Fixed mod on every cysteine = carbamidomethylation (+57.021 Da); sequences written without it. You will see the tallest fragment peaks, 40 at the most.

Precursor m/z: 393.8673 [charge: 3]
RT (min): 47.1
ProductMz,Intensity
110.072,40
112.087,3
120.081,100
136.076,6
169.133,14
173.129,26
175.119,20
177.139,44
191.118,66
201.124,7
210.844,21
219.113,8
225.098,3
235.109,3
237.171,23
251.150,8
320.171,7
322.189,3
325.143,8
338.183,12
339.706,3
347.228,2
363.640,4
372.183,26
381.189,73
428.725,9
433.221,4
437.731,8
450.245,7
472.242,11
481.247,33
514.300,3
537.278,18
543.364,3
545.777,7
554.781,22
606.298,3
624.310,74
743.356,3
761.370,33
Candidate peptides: {"AFSLHSSFQR": "confident"}
Formula: C53H78N16O15; Monoisotopic mass: 1178.5833 Da; Precursor error: -2.7 ppm; Matched intensity: 82%; Bond coverage: 8 of 9; Protein: Zinc finger protein 791 (ZNF791, Q3KP31); Position in protein: 532-541; Protein's organism: Homo sapiens; Measured neutral mass: 1178.580 Da
Matched peaks: 120.08 [Imm-F]; 624.31 [y5]; 381.19 [y6^2+]; 191.12 [a2]; 110.07 [Imm-H]; 761.37 [y6]; 481.25 [y8^2+]; 173.13 [internal-SL-CO]; 372.18 [y6-H2O^2+]; 554.78 [y9^2+]; 175.12 [y1]; 537.28 [y4]; 338.18 [internal-SLH]; 472.24 [y8-H2O^2+]; 428.73 [y7-H2O^2+]; 219.11 [b2]; 437.73 [y7^2+]; 251.15 [internal-LH]; 450.25 [y3]; 201.12 [internal-SL]; 545.78 [y9-H2O^2+]; 320.17 [internal-SLH-H2O]; 433.22 [y3-NH3]; 743.36 [y6-H2O]; 112.09 [Imm-R-NH3]; 606.30 [y5-H2O]; 235.11 [internal-FS]; 225.10 [internal-HS]

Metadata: The material is from Homo sapiens. Sample details: strain: U2OS; material: cells; method: Q Exactive HF. The protein sample was treated with trypsin for digestion. Fragmentation | HCD.